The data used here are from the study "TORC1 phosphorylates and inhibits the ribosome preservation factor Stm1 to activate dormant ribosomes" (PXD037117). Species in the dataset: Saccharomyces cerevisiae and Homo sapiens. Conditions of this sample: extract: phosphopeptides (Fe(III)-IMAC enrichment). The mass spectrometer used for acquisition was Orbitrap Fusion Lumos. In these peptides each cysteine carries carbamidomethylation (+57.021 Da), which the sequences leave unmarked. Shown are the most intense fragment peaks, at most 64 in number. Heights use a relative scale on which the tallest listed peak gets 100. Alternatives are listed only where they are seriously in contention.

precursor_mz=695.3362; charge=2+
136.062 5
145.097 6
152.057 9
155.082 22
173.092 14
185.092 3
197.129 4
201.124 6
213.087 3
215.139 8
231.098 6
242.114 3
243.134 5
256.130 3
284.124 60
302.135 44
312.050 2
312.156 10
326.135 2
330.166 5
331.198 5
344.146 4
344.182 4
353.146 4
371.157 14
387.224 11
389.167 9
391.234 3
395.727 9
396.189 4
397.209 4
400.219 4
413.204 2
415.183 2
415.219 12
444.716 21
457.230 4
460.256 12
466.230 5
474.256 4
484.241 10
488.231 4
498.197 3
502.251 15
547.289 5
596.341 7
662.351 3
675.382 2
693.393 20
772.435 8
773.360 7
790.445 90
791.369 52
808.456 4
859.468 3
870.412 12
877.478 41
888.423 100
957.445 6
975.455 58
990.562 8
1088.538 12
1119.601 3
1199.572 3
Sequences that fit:
1) ATEISPPPVS(ph)PSK: fairly confident
2) ATEISPPPVSPS(ph)K: doubtful
The fragments leave the site open.
Elemental formula: C58H97N14O23P; Calculated mass: 1388.6589 Da; Share of listed intensity explained: 87%; Precursor neutral mass: 1388.658 Da
Identified fragments under the best match:
888.423 y8
790.445 y8-H3PO4
284.124 b3-H2O
975.455 y9
791.369 y7
302.135 b3
877.478 y9-H3PO4
155.082 b2-H2O
444.716 y8++
693.393 y7-H3PO4
502.251 b5
173.092 b2
415.219 b4
870.412 y8-H2O
1088.538 y10
387.224 a4
484.241 b5-H2O
312.156 internal EIS-H2O
395.727 y8-H3PO4++
215.139 internal EI-CO
990.562 y10-H3PO4
773.360 y7-H2O
596.341 y6-H3PO4
957.445 y9-H2O
231.098 internal TE
201.124 internal IS
145.097 a2
243.134 internal EI
330.166 internal EIS
331.198 y3
197.129 internal PV
400.219 y4-H3PO4
397.209 b4-H2O
488.231 y9++
396.189 y7++
344.182 internal TEI
474.256 a5
498.197 y4
213.087 internal TE-H2O
1119.601 y11-H3PO4
391.234 internal PPPV
1199.572 y11-H2O
185.092 internal SP